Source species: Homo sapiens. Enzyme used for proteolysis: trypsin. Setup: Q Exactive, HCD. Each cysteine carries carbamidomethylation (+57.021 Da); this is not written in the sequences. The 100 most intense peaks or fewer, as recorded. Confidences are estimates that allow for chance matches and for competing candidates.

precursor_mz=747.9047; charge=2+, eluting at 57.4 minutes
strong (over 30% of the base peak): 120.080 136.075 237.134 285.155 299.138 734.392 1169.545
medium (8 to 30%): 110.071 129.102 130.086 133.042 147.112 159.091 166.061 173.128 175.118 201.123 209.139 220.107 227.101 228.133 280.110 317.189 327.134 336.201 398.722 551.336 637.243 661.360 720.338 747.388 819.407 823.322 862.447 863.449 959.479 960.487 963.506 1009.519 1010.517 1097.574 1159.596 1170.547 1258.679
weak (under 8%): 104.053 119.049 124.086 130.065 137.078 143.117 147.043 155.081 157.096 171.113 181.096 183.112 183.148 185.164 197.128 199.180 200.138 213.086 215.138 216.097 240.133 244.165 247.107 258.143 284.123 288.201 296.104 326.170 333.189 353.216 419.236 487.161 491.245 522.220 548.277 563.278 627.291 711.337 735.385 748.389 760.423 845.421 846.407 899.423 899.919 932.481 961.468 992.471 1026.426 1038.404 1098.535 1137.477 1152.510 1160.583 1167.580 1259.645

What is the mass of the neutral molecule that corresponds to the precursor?
Using (m/z − 1.00728) × 2, the mass is 1493.795 Da.

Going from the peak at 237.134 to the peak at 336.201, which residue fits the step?
The match is valine (V): gap 99.067, residue mass 99.068.

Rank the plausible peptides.
- VHVTVPDAITEWK - 0.99

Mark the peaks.
110.071 -> imm(H), 129.102 -> y_1-18, 130.086 -> y_1-17, 147.112 -> y_1, 159.091 -> imm(W), 209.139 -> a_2, 237.134 -> b_2, 284.123 -> internal-PDA, 317.189 -> b_6^2+, 333.189 -> y_2, 336.201 -> b_3, 419.236 -> b_4-18, 563.278 -> y_4, 627.291 -> internal-PDAITE, 959.479 -> y_8, 960.487 -> y_8 isotope, 1159.596 -> y_10, 1258.679 -> y_11

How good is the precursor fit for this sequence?
The theoretical m/z is 747.9012, which gives an error of +4.7 ppm.

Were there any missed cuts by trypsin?
None.

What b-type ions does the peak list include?
b2, b3 and b6.

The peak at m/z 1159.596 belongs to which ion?
What appears at m/z 1159.596 is y_10, namely the last 10 residues (TVPDAITEWK), charge 1+.